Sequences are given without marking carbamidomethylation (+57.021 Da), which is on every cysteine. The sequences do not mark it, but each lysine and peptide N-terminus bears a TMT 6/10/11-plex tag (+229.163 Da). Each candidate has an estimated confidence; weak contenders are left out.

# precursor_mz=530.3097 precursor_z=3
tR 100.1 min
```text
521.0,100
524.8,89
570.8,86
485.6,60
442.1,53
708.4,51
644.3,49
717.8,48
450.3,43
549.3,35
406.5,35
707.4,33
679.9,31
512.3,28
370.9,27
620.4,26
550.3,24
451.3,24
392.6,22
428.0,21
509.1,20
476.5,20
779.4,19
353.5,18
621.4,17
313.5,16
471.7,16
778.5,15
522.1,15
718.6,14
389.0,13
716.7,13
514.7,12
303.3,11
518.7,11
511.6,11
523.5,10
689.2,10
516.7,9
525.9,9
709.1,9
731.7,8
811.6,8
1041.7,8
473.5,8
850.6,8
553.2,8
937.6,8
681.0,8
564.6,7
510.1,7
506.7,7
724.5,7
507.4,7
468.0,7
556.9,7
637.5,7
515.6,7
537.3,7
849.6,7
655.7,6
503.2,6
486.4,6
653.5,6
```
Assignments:
y3 +AGR: 303.3
y4 +F: 450.3
y5 +V: 549.3
y6 +A: 620.4
y7 +S: 707.4
y8 +A: 778.5
y9 +A: 849.6
y11²⁺ +VS: 518.7
b4: 653.5
b5²⁺ +S: 370.9
b6 +A: 811.6
b6²⁺: 406.5
b7²⁺ +A: 442.1
b8²⁺ +S: 485.6
b9²⁺ +A: 521.0
b10²⁺ +V: 570.8
b11²⁺ +F: 644.3
b3-NH3: 537.3
b8-H2O²⁺: 476.5
p-H2O³⁺: 524.8
Shortlist:
  RPAVSAASAVFAGR, near certain, 99%
Modified residues: only the fixed ones | Molecular formula: C67[13C]4H118N21[15N]O19 | Mass error: +1.5 ppm | Intensity explained: 54% | Backbone bonds with an ion: 9 of 13 | Protein's organism: Mus musculus | Neutral mass: 1587.907 Da

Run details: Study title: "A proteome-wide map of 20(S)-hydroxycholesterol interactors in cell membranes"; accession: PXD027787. The sample was obtained from Mus musculus. Recorded for this sample: strain: NIH3T3; material: cell lysate; extract: biotinylated 20(S)-hydroxycholesterol probe pulldown; method: TMT10plex labelling, real-time search. Digestion: trypsin. The peptide ions were fragmented by CID. Expect fragment mass errors of up to 0.5 m/z.